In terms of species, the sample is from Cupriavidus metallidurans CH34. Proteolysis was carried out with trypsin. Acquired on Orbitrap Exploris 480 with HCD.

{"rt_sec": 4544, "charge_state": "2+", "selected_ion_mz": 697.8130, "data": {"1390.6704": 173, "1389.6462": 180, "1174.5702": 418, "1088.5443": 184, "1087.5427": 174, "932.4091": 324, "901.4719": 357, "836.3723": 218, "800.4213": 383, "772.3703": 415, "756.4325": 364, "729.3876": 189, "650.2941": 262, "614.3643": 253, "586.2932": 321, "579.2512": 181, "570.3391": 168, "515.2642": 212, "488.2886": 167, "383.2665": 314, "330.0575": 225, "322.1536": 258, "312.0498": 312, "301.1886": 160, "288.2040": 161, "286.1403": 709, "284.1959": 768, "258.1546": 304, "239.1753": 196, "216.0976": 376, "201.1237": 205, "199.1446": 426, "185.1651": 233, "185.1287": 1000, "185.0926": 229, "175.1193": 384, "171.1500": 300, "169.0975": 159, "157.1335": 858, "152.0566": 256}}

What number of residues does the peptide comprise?
Residues: 12.

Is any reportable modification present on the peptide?
Yes, the following: carbamidomethylation on C5 and oxidation on M11.

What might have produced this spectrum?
{"IGDLC(cam)WAAADM(ox)R": "confident, 99%"}

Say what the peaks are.
175.1193	y1
258.1546	y2-64
286.1403	b3
322.1536	y2
579.2512	y5
586.2932	y6-64
650.2941	y6
772.3703	y7-64
836.3723	y7
932.4091	y8-64